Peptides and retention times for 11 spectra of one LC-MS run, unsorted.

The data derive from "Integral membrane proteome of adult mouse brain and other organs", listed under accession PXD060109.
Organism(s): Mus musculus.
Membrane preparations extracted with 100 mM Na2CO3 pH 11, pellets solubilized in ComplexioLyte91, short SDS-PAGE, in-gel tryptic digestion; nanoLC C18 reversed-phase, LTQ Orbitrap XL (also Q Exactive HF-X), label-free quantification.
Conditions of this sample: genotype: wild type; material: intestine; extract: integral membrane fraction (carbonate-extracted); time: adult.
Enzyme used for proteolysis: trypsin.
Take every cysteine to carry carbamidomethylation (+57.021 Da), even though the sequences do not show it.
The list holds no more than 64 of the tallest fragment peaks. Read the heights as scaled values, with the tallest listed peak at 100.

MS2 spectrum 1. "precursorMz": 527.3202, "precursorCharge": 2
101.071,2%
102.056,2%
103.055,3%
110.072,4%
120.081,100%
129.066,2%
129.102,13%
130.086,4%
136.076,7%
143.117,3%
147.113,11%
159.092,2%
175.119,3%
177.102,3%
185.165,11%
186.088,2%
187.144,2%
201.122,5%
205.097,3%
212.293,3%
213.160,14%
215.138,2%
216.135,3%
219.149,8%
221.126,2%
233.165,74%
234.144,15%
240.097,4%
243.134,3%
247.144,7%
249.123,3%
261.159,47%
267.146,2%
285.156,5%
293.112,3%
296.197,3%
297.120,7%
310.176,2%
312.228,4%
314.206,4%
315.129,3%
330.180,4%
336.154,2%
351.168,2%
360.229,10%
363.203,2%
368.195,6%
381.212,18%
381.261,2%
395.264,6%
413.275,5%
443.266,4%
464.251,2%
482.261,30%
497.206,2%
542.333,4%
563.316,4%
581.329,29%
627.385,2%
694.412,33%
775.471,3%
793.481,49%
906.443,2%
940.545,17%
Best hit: IFVIVTFSK
Confidence in the match: firm, 99%
Other candidates: -
Identified fragments:
101.071,2% [?]
102.056,2% [?]
103.055,3% [?]
110.072,4% [?]
120.081,100% [Imm-F]
129.066,2% [?]
129.102,13% [y1-H2O]
130.086,4% [y1-NH3]
136.076,7% [?]
143.117,3% [?]
147.113,11% [y1]
159.092,2% [?]
175.119,3% [?]
177.102,3% [?]
185.165,11% [VI-CO internal]
186.088,2% [?]
187.144,2% [?]
201.122,5% [VT internal]
205.097,3% [?]
212.293,3% [?]
213.160,14% [VI internal]
215.138,2% [?]
216.135,3% [y2-H2O]
219.149,8% [FV-CO internal]
221.126,2% [TF-CO internal]
233.165,74% [a2]
234.144,15% [y2]
240.097,4% [?]
243.134,3% [?]
247.144,7% [FV internal]
249.123,3% [TF internal]
261.159,47% [b2]
267.146,2% [?]
285.156,5% [?]
293.112,3% [?]
296.197,3% [IVT-H2O internal]
297.120,7% [?]
310.176,2% [?]
312.228,4% [VIV internal]
314.206,4% [IVT internal]
315.129,3% [?]
330.180,4% [?]
336.154,2% [TFS internal]
351.168,2% [?]
360.229,10% [b3]
363.203,2% [y3-H2O]
368.195,6% [?]
381.212,18% [y3]
381.261,2% [?]
395.264,6% [?]
413.275,5% [VIVT internal]
443.266,4% [?]
464.251,2% [y4-H2O]
482.261,30% [y4]
497.206,2% [?]
542.333,4% [?]
563.316,4% [y5-H2O]
581.329,29% [y5]
627.385,2% [?]
694.412,33% [y6]
775.471,3% [y7-H2O]
793.481,49% [y7]
906.443,2% [?]
940.545,17% [y8]
RT (min): 112.4

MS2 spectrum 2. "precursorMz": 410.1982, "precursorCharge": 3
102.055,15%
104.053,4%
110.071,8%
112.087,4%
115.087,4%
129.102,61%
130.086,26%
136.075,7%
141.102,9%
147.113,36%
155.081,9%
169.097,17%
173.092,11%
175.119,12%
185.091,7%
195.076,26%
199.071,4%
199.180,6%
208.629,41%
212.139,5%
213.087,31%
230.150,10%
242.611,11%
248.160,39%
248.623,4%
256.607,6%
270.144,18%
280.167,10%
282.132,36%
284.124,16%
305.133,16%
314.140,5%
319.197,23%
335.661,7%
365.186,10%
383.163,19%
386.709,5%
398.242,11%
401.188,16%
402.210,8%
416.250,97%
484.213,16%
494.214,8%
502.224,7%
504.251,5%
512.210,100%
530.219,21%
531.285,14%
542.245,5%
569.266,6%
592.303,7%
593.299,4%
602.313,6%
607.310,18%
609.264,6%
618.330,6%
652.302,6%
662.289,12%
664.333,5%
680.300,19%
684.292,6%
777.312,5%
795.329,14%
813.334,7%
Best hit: EDREPADPATK
Confidence in the match: firm, 99%
Other candidates: -
Identified fragments:
102.055,15% [a1]
104.053,4% [?]
110.071,8% [?]
112.087,4% [Imm-R-NH3]
115.087,4% [?]
129.102,61% [y1-H2O]
130.086,26% [y1-NH3]
136.075,7% [?]
141.102,9% [PA-CO internal]
147.113,36% [y1]
155.081,9% [AT-H2O internal]
169.097,17% [PA internal]
173.092,11% [AT internal]
175.119,12% [?]
185.091,7% [DP-CO internal]
195.076,26% [?]
199.071,4% [?]
199.180,6% [?]
208.629,41% [y4++]
212.139,5% [?]
213.087,31% [DP internal]
230.150,10% [y2-H2O]
242.611,11% [?]
248.160,39% [y2]
248.623,4% [?]
256.607,6% [b4-H2O++]
270.144,18% [PAT internal]
280.167,10% [?]
282.132,36% [?]
284.124,16% [PAD internal]
305.133,16% [b5-H2O++]
314.140,5% [b5++]
319.197,23% [y3]
335.661,7% [?]
365.186,10% [?]
383.163,19% [b3-H2O]
386.709,5% [?]
398.242,11% [y4-H2O]
401.188,16% [?]
402.210,8% [?]
416.250,97% [y4]
484.213,16% [?]
494.214,8% [?]
502.224,7% [a4]
504.251,5% [?]
512.210,100% [b4-H2O]
530.219,21% [b4]
531.285,14% [?]
542.245,5% [?]
569.266,6% [?]
592.303,7% [?]
593.299,4% [?]
602.313,6% [y6]
607.310,18% [?]
609.264,6% [b5-H2O]
618.330,6% [?]
652.302,6% [?]
662.289,12% [?]
664.333,5% [?]
680.300,19% [b6-H2O]
684.292,6% [?]
777.312,5% [?]
795.329,14% [b7-H2O]
813.334,7% [b7]
RT (min): 23.3

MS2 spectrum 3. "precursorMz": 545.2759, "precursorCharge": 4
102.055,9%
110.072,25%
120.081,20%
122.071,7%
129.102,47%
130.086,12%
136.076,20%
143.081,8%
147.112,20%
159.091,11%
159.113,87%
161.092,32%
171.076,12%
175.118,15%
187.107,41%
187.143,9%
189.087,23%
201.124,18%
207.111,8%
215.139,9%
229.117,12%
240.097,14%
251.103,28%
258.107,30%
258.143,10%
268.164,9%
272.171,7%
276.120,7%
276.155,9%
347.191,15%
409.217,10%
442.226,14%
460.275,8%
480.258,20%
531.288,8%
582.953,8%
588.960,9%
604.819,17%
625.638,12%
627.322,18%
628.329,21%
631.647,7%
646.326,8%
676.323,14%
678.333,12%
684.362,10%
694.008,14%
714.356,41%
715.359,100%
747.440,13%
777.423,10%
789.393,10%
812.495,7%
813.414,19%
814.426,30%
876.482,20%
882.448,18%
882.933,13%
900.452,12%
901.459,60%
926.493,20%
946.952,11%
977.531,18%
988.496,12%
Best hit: VSVEWDKDHGVLESHLAEK
Confidence in the match: firm, 99%
Other candidates: -
Identified fragments:
102.055,9% [Imm-E]
110.072,25% [Imm-H]
120.081,20% [?]
122.071,7% [?]
129.102,47% [y1-H2O]
130.086,12% [y1-NH3]
136.076,20% [?]
143.081,8% [?]
147.112,20% [y1]
159.091,11% [Imm-W]
159.113,87% [a2]
161.092,32% [?]
171.076,12% [?]
175.118,15% [?]
187.107,41% [b2]
187.143,9% [?]
189.087,23% [?]
201.124,18% [?]
207.111,8% [?]
215.139,9% [?]
229.117,12% [?]
240.097,14% [?]
251.103,28% [?]
258.107,30% [?]
258.143,10% [y2-H2O]
268.164,9% [b3-H2O]
272.171,7% [?]
276.120,7% [?]
276.155,9% [y2]
347.191,15% [y3]
409.217,10% [?]
442.226,14% [?]
460.275,8% [y4]
480.258,20% [?]
531.288,8% [?]
582.953,8% [?]
588.960,9% [?]
604.819,17% [?]
625.638,12% [?]
627.322,18% [?]
628.329,21% [?]
631.647,7% [y16+++]
646.326,8% [?]
676.323,14% [?]
678.333,12% [?]
684.362,10% [y6]
694.008,14% [?]
714.356,41% [?]
715.359,100% [?]
747.440,13% [?]
777.423,10% [?]
789.393,10% [y14++]
812.495,7% [?]
813.414,19% [y7]
814.426,30% [?]
876.482,20% [?]
882.448,18% [y15++]
882.933,13% [?]
900.452,12% [?]
901.459,60% [?]
926.493,20% [y8]
946.952,11% [y16++]
977.531,18% [?]
988.496,12% [?]
Likely co-fragmented peptide: TSSVSFASFR, 2+, precursor 544.77. Ions: 175.118 -> y1, 189.087 -> b2, 276.120 -> b3, 409.217 -> y3, 480.258 -> y4, 627.322 -> y5, 714.356 -> y6, 900.452 -> y8
RT (min): 80.7

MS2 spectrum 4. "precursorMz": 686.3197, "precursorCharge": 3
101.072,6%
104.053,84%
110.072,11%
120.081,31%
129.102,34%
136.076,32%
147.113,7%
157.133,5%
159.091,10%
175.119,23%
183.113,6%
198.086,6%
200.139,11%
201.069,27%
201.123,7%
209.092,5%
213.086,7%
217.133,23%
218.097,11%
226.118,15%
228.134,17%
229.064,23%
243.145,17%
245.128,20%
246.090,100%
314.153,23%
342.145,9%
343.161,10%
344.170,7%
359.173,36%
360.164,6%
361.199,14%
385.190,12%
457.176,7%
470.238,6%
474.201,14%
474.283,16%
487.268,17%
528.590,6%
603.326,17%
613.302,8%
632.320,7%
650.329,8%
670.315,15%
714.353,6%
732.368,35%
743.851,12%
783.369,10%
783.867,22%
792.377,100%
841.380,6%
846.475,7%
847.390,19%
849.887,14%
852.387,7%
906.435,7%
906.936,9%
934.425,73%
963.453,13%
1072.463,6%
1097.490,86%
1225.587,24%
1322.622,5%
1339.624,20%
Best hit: MNLDPFNKYSDEEIWR
Confidence in the match: firm, 99%
Other candidates: -
Identified fragments:
101.072,6% [?]
104.053,84% [Imm-M]
110.072,11% [?]
120.081,31% [Imm-F]
129.102,34% [?]
136.076,32% [Imm-Y]
147.113,7% [?]
157.133,5% [?]
159.091,10% [Imm-W]
175.119,23% [y1]
183.113,6% [?]
198.086,6% [?]
200.139,11% [NL-CO internal]
201.069,27% [?]
201.123,7% [?]
209.092,5% [?]
213.086,7% [DP internal]
217.133,23% [PF-CO internal]
218.097,11% [a2]
226.118,15% [?]
228.134,17% [NL internal]
229.064,23% [b2-NH3]
243.145,17% [NK internal]
245.128,20% [PF internal]
246.090,100% [b2]
314.153,23% [?]
342.145,9% [b3-NH3]
343.161,10% [NLD internal]
344.170,7% [y2-NH3]
359.173,36% [b3]
360.164,6% [?]
361.199,14% [y2]
385.190,12% [?]
457.176,7% [b4-NH3]
470.238,6% [?]
474.201,14% [b4]
474.283,16% [y3]
487.268,17% [PFNK internal]
528.590,6% [?]
603.326,17% [y4]
613.302,8% [y9++]
632.320,7% [?]
650.329,8% [PFNKY internal]
670.315,15% [y10++]
714.353,6% [y5-H2O]
732.368,35% [y5]
743.851,12% [y11++]
783.369,10% [y12-H2O++]
783.867,22% [y12-NH3++]
792.377,100% [y12++]
841.380,6% [y13-NH3++]
846.475,7% [?]
847.390,19% [y6]
849.887,14% [y13++]
852.387,7% [?]
906.435,7% [y14++]
906.936,9% [y14++ iso1]
934.425,73% [y7]
963.453,13% [y15++]
1072.463,6% [?]
1097.490,86% [y8]
1225.587,24% [y9]
1322.622,5% [?]
1339.624,20% [y10]
RT (min): 118.6

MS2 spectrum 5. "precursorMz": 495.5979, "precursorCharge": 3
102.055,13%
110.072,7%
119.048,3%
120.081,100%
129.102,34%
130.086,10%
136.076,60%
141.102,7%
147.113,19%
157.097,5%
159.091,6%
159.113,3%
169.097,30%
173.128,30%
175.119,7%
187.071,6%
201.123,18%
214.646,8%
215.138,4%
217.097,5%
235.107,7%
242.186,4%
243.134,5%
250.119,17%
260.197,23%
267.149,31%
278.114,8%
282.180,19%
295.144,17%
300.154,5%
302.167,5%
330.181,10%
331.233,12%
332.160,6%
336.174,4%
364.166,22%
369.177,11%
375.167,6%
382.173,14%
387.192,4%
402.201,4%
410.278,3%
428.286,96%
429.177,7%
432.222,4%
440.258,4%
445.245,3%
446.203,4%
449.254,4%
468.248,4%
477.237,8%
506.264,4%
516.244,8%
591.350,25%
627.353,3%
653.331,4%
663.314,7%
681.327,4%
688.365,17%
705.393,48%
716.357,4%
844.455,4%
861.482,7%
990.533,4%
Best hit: FFSLEGVNYPALK
Confidence in the match: firm, 99%
Other candidates: -
Identified fragments:
102.055,13% [Imm-E]
110.072,7% [?]
119.048,3% [?]
120.081,100% [Imm-F]
129.102,34% [y1-H2O]
130.086,10% [y1-NH3]
136.076,60% [Imm-Y]
141.102,7% [PA-CO internal]
147.113,19% [y1]
157.097,5% [GV internal]
159.091,6% [?]
159.113,3% [?]
169.097,30% [PA internal]
173.128,30% [SL-CO internal]
175.119,7% [?]
187.071,6% [EG internal]
201.123,18% [SL internal]
214.646,8% [y4++]
215.138,4% [LE-CO internal]
217.097,5% [FS-H2O internal]
235.107,7% [FS internal]
242.186,4% [y2-H2O]
243.134,5% [LE internal]
250.119,17% [NY-CO internal]
260.197,23% [y2]
267.149,31% [a2]
278.114,8% [NY internal]
282.180,19% [PAL internal]
295.144,17% [b2]
300.154,5% [LEG internal]
302.167,5% [?]
330.181,10% [?]
331.233,12% [y3]
332.160,6% [YPA internal]
336.174,4% [?]
364.166,22% [b3-H2O]
369.177,11% [?]
375.167,6% [NYP internal]
382.173,14% [b3]
387.192,4% [?]
402.201,4% [?]
410.278,3% [y4-H2O]
428.286,96% [y4]
429.177,7% [?]
432.222,4% [?]
440.258,4% [?]
445.245,3% [YPAL internal]
446.203,4% [NYPA internal]
449.254,4% [?]
468.248,4% [?]
477.237,8% [FSLE internal]
506.264,4% [?]
516.244,8% [?]
591.350,25% [y5]
627.353,3% [?]
653.331,4% [a6]
663.314,7% [b6-H2O]
681.327,4% [b6]
688.365,17% [y6-NH3]
705.393,48% [y6]
716.357,4% [?]
844.455,4% [y8-NH3]
861.482,7% [y8]
990.533,4% [y9]
RT (min): 120.2

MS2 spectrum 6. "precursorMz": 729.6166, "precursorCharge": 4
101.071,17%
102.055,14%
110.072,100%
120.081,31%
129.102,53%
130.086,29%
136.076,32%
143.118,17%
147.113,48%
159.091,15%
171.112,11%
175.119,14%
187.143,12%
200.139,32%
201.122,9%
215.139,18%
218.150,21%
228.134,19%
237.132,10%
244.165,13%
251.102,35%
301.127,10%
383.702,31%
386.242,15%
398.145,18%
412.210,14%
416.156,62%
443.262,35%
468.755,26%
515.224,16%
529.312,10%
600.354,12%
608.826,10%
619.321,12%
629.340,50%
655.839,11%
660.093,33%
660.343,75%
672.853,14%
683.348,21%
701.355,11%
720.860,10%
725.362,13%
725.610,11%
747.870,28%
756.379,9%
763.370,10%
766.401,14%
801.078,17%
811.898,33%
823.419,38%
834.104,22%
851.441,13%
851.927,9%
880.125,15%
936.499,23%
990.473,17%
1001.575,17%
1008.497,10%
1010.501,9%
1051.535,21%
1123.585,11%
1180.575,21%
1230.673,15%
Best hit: DYHVERPLLNQEQLEDLGHWGPAAK
Confidence in the match: firm, 99%
Other candidates: -
Identified fragments:
101.071,17% [Imm-Q]
102.055,14% [Imm-E]
110.072,100% [Imm-H]
120.081,31% [?]
129.102,53% [y1-H2O]
130.086,29% [y1-NH3]
136.076,32% [Imm-Y]
143.118,17% [LG-CO internal]
147.113,48% [y1]
159.091,15% [Imm-W]
171.112,11% [LG internal]
175.119,14% [?]
187.143,12% [?]
200.139,32% [y2-H2O]
201.122,9% [y2-NH3]
215.139,18% [?]
218.150,21% [y2]
228.134,19% [LN internal]
237.132,10% [HV internal]
244.165,13% [?]
251.102,35% [a2]
301.127,10% [YH internal]
383.702,31% [y7++]
386.242,15% [y4]
398.145,18% [b3-H2O]
412.210,14% [y8++]
416.156,62% [b3]
443.262,35% [y5]
468.755,26% [y9++]
515.224,16% [b4]
529.312,10% [?]
600.354,12% [?]
608.826,10% [?]
619.321,12% [b10++]
629.340,50% [y6]
655.839,11% [?]
660.093,33% [y23++++]
660.343,75% [y23++++ iso1]
672.853,14% [?]
683.348,21% [b11++]
701.355,11% [?]
720.860,10% [?]
725.362,13% [precursor-NH3++++]
725.610,11% [precursor-NH3++++ iso1]
747.870,28% [b12++]
756.379,9% [?]
763.370,10% [?]
766.401,14% [y7]
801.078,17% [y21+++]
811.898,33% [b13++]
823.419,38% [y8]
834.104,22% [y22+++]
851.441,13% [?]
851.927,9% [?]
880.125,15% [?]
936.499,23% [y9]
990.473,17% [b16++]
1001.575,17% [?]
1008.497,10% [?]
1010.501,9% [b8]
1051.535,21% [y10]
1123.585,11% [b9]
1180.575,21% [y11]
1230.673,15% [?]
RT (min): 111.5

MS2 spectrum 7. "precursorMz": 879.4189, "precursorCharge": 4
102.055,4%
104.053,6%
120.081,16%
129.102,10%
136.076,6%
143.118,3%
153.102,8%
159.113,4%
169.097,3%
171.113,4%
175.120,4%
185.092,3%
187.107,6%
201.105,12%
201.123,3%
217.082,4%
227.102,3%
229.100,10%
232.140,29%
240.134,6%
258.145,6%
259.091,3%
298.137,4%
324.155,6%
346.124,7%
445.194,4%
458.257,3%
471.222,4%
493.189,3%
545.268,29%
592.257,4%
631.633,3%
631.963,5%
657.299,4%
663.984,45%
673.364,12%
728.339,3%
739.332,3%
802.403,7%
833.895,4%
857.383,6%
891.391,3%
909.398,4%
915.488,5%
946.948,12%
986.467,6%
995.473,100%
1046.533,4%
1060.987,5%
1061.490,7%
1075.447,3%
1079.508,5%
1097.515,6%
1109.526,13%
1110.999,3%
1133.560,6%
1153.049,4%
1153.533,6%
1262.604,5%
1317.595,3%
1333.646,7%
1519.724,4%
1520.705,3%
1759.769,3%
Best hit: VSEEFFTSLGLSPMPPEFWAESMLEKPTDGR
Confidence in the match: firm, 99%
Other candidates: -
Identified fragments:
102.055,4% [Imm-E]
104.053,6% [Imm-M]
120.081,16% [Imm-F]
129.102,10% [?]
136.076,6% [?]
143.118,3% [LG-CO internal]
153.102,8% [?]
159.113,4% [a2]
169.097,3% [b2-H2O]
171.113,4% [LG internal]
175.120,4% [y1]
185.092,3% [SP internal]
187.107,6% [b2]
201.105,12% [PM-CO internal]
201.123,3% [SL internal]
217.082,4% [SE internal]
227.102,3% [PE internal]
229.100,10% [PM internal]
232.140,29% [y2]
240.134,6% [EK-H2O internal]
258.145,6% [EK internal]
259.091,3% [EE internal]
298.137,4% [b3-H2O]
324.155,6% [PPE internal]
346.124,7% [SEE internal]
445.194,4% [b4]
458.257,3% [?]
471.222,4% [PPEF internal]
493.189,3% [SEEF internal]
545.268,29% [y5]
592.257,4% [b5]
631.633,3% [y16+++]
631.963,5% [y16+++ iso1]
657.299,4% [PPEFW internal]
663.984,45% [y17+++]
673.364,12% [y6]
728.339,3% [PPEFWA internal]
739.332,3% [b6]
802.403,7% [y7]
833.895,4% [y14++]
857.383,6% [?]
891.391,3% [?]
909.398,4% [b8-H2O]
915.488,5% [y8]
946.948,12% [y16++]
986.467,6% [y17-H2O++]
995.473,100% [y17++]
1046.533,4% [y9]
1060.987,5% [y18++]
1061.490,7% [y18++ iso1]
1075.447,3% [?]
1079.508,5% [b10-H2O]
1097.515,6% [b10]
1109.526,13% [y19++]
1110.999,3% [?]
1133.560,6% [y10]
1153.049,4% [y20++]
1153.533,6% [?]
1262.604,5% [y11]
1317.595,3% [?]
1333.646,7% [y12]
1519.724,4% [y13]
1520.705,3% [?]
1759.769,3% [?]
RT (min): 140.7

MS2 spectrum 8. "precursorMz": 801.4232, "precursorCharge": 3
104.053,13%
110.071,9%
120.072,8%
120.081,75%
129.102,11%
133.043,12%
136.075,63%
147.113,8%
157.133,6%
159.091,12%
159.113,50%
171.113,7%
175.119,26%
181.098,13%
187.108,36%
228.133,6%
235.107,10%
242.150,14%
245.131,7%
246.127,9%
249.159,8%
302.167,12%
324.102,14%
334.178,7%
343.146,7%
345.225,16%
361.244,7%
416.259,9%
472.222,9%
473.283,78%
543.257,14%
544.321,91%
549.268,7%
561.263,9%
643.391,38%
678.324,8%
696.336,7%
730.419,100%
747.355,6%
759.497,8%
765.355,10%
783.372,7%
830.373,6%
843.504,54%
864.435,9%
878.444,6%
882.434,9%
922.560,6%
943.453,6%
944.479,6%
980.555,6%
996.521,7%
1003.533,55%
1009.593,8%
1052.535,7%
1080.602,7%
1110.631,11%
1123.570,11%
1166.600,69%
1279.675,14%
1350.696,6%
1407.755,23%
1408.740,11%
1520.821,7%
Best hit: SVFSSAFGVLGAIYCLSVAGAGLR
Confidence in the match: firm, 99%
Other candidates: -
Identified fragments:
104.053,13% [?]
110.071,9% [?]
120.072,8% [?]
120.081,75% [Imm-F]
129.102,11% [?]
133.043,12% [Imm-C(cam)]
136.075,63% [Imm-Y]
147.113,8% [?]
157.133,6% [?]
159.091,12% [?]
159.113,50% [a2]
171.113,7% [LG internal]
175.119,26% [y1]
181.098,13% [?]
187.108,36% [b2]
228.133,6% [VAG internal]
235.107,10% [FS internal]
242.150,14% [LGA internal]
245.131,7% [?]
246.127,9% [?]
249.159,8% [?]
302.167,12% [?]
324.102,14% [YC internal]
334.178,7% [b3]
343.146,7% [?]
345.225,16% [y3]
361.244,7% [?]
416.259,9% [y4]
472.222,9% [?]
473.283,78% [y5]
543.257,14% [?]
544.321,91% [y6]
549.268,7% [?]
561.263,9% [b6-H2O]
643.391,38% [y7]
678.324,8% [?]
696.336,7% [?]
730.419,100% [y8]
747.355,6% [?]
759.497,8% [?]
765.355,10% [b8-H2O]
783.372,7% [b8]
830.373,6% [?]
843.504,54% [y9]
864.435,9% [b9-H2O]
878.444,6% [?]
882.434,9% [b9]
922.560,6% [?]
943.453,6% [?]
944.479,6% [?]
980.555,6% [?]
996.521,7% [?]
1003.533,55% [y10]
1009.593,8% [?]
1052.535,7% [b11]
1080.602,7% [?]
1110.631,11% [?]
1123.570,11% [b12]
1166.600,69% [y11]
1279.675,14% [y12]
1350.696,6% [y13]
1407.755,23% [y14]
1408.740,11% [?]
1520.821,7% [y15]
RT (min): 151.7

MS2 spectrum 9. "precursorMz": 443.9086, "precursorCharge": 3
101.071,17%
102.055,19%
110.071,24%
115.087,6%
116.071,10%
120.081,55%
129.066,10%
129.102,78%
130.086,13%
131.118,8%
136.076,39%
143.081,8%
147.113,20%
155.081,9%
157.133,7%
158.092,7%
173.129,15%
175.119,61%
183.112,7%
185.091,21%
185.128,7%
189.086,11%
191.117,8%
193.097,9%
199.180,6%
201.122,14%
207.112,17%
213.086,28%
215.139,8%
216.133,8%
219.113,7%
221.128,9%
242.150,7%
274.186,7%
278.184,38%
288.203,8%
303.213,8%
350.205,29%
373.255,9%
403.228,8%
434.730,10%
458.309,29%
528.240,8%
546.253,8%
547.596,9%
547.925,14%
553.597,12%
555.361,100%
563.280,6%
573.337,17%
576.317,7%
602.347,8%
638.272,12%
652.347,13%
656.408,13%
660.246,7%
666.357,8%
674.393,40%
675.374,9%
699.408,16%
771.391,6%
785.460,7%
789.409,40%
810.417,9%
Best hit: SKDGGTQTPGLLR
Confidence in the match: firm, 99%
Other candidates: -
Identified fragments:
101.071,17% [Imm-Q]
102.055,19% [?]
110.071,24% [?]
115.087,6% [?]
116.071,10% [?]
120.081,55% [?]
129.066,10% [?]
129.102,78% [?]
130.086,13% [?]
131.118,8% [?]
136.076,39% [?]
143.081,8% [?]
147.113,20% [?]
155.081,9% [?]
157.133,7% [?]
158.092,7% [y1-NH3]
173.129,15% [?]
175.119,61% [y1]
183.112,7% [?]
185.091,21% [?]
185.128,7% [?]
189.086,11% [?]
191.117,8% [?]
193.097,9% [?]
199.180,6% [?]
201.122,14% [?]
207.112,17% [?]
213.086,28% [?]
215.139,8% [?]
216.133,8% [b2]
219.113,7% [?]
221.128,9% [?]
242.150,7% [?]
274.186,7% [?]
278.184,38% [y5++]
288.203,8% [y2]
303.213,8% [?]
350.205,29% [?]
373.255,9% [?]
403.228,8% [?]
434.730,10% [?]
458.309,29% [y4]
528.240,8% [b6-H2O]
546.253,8% [b6]
547.596,9% [?]
547.925,14% [?]
553.597,12% [?]
555.361,100% [y5]
563.280,6% [?]
573.337,17% [?]
576.317,7% [?]
602.347,8% [?]
638.272,12% [?]
652.347,13% [?]
656.408,13% [y6]
660.246,7% [?]
666.357,8% [?]
674.393,40% [?]
675.374,9% [?]
699.408,16% [?]
771.391,6% [?]
785.460,7% [?]
789.409,40% [?]
810.417,9% [?]
RT (min): 47.1

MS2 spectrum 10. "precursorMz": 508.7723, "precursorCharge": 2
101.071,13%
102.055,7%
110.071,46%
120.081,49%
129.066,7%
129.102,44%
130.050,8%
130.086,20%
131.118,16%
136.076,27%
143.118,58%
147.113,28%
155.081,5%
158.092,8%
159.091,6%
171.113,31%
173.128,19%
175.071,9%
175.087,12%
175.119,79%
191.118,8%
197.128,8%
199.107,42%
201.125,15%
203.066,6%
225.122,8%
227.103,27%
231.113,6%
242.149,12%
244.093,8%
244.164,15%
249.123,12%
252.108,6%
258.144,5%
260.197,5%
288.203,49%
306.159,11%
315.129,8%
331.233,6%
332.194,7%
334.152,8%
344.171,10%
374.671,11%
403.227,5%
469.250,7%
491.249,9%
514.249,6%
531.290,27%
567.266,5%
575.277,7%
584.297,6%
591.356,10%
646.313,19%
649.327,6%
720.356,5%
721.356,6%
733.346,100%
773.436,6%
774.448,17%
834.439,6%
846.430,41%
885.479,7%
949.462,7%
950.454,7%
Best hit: GLLSDQDLR
Confidence in the match: firm, 99%
Other candidates: -
Identified fragments:
101.071,13% [Imm-Q]
102.055,7% [?]
110.071,46% [?]
120.081,49% [?]
129.066,7% [?]
129.102,44% [?]
130.050,8% [?]
130.086,20% [?]
131.118,16% [?]
136.076,27% [?]
143.118,58% [a2]
147.113,28% [?]
155.081,5% [?]
158.092,8% [y1-NH3]
159.091,6% [?]
171.113,31% [b2]
173.128,19% [?]
175.071,9% [?]
175.087,12% [?]
175.119,79% [y1]
191.118,8% [?]
197.128,8% [?]
199.107,42% [?]
201.125,15% [?]
203.066,6% [?]
225.122,8% [?]
227.103,27% [?]
231.113,6% [?]
242.149,12% [?]
244.093,8% [?]
244.164,15% [?]
249.123,12% [?]
252.108,6% [?]
258.144,5% [?]
260.197,5% [?]
288.203,49% [y2]
306.159,11% [?]
315.129,8% [?]
331.233,6% [?]
332.194,7% [?]
334.152,8% [?]
344.171,10% [?]
374.671,11% [?]
403.227,5% [y3]
469.250,7% [?]
491.249,9% [?]
514.249,6% [?]
531.290,27% [y4]
567.266,5% [?]
575.277,7% [?]
584.297,6% [?]
591.356,10% [?]
646.313,19% [y5]
649.327,6% [?]
720.356,5% [?]
721.356,6% [?]
733.346,100% [y6]
773.436,6% [?]
774.448,17% [?]
834.439,6% [?]
846.430,41% [y7]
885.479,7% [?]
949.462,7% [?]
950.454,7% [?]
RT (min): 72.0

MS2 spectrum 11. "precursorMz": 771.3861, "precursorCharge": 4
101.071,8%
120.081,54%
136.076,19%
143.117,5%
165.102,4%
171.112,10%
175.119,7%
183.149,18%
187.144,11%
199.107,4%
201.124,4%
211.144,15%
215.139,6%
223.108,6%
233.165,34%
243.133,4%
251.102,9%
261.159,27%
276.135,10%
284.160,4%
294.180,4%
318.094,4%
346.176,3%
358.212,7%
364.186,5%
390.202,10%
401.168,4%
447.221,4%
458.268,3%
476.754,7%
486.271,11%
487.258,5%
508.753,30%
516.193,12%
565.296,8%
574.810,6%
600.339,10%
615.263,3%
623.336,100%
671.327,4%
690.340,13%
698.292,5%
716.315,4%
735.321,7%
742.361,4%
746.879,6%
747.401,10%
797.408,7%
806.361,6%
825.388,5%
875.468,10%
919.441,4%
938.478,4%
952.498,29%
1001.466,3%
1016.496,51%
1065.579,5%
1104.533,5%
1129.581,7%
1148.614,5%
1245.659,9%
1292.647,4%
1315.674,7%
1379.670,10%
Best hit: FLEPIFQPTSDDVTISYLPLAHM(ox)FER
Confidence in the match: firm, 99%
Other candidates: -
Identified fragments:
101.071,8% [Imm-Q]
120.081,54% [Imm-F]
136.076,19% [Imm-Y]
143.117,5% [?]
165.102,4% [?]
171.112,10% [PT-CO internal]
175.119,7% [y1]
183.149,18% [PI-CO internal]
187.144,11% [TI-CO internal]
199.107,4% [PT internal]
201.124,4% [VT internal]
211.144,15% [PI internal]
215.139,6% [TI internal]
223.108,6% [SY-CO internal]
233.165,34% [a2]
243.133,4% [LE internal]
251.102,9% [SY internal]
261.159,27% [b2]
276.135,10% [FQ internal]
284.160,4% [?]
294.180,4% [?]
318.094,4% [SDD internal]
346.176,3% [ISY-H2O internal]
358.212,7% [PIF internal]
364.186,5% [ISY internal]
390.202,10% [b3]
401.168,4% [PTSD internal]
447.221,4% [?]
458.268,3% [?]
476.754,7% [y8-CH4SO++]
486.271,11% [PIFQ internal]
487.258,5% [b4]
508.753,30% [y8++]
516.193,12% [PTSDD internal]
565.296,8% [y9++]
574.810,6% [?]
600.339,10% [b5]
615.263,3% [PTSDDV internal]
623.336,100% [?]
671.327,4% [y5-CH4SO]
690.340,13% [y11++]
698.292,5% [?]
716.315,4% [?]
735.321,7% [y5]
742.361,4% [y6-CH4SO]
746.879,6% [y12++]
747.401,10% [b6]
797.408,7% [y13++]
806.361,6% [y6]
825.388,5% [?]
875.468,10% [b7]
919.441,4% [y7]
938.478,4% [?]
952.498,29% [y8-CH4SO]
1001.466,3% [?]
1016.496,51% [y8]
1065.579,5% [y9-CH4SO]
1104.533,5% [y19++]
1129.581,7% [y9]
1148.614,5% [?]
1245.659,9% [?]
1292.647,4% [y10]
1315.674,7% [y11-CH4SO]
1379.670,10% [y11]
RT (min): 137.0